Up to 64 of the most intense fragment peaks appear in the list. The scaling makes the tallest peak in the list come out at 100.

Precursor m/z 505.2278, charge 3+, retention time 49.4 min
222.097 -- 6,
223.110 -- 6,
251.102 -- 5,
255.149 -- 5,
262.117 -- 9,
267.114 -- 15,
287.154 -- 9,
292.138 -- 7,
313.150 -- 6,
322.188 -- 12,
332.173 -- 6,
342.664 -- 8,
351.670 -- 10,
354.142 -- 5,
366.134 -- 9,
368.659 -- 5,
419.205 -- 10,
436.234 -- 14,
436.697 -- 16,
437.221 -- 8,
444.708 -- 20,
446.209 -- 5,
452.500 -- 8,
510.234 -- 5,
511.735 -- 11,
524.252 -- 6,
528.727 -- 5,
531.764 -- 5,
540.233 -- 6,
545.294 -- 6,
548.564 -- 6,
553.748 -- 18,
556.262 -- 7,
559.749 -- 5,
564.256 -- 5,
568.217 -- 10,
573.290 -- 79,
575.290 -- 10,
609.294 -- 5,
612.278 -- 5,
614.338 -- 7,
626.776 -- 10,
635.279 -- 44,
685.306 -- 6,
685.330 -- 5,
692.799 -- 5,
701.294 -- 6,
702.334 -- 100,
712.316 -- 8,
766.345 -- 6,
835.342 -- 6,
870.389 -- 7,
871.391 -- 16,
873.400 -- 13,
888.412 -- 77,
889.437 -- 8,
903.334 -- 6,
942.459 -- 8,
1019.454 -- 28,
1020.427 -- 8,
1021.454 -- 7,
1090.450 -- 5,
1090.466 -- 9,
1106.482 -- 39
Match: IMYSMWEHNFR
Match probability: 99%
Molecular formula: C69H96N18O17S2 | Theoretical neutral mass: 1512.6642 Da | Error: -1.8 ppm | Cleavages seen: 8 of 10 | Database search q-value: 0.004 | Measured neutral mass: 1512.662 Da
Peak annotations:
223.110: internal YS-CO
251.102: internal YS
262.117: internal NF
322.188: y2
342.664: y5-H2O^2
351.670: y5^2
419.205: y3-NH3
436.234: y3
444.708: y6^2
510.234: y7^2
553.748: y8^2
556.262: y4-NH3
573.290: y4
635.279: y9^2
685.306: y5-NH3
702.334: y5
871.391: y6-NH3
888.412: y6
1019.454: y7
1106.482: y8

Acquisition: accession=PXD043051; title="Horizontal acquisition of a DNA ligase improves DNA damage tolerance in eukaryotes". Species sampled: Adineta vaga. Recorded for this sample: material: whole animal soluble protein extract. Proteolytic enzyme: trypsin. Data acquired on timsTOF Pro.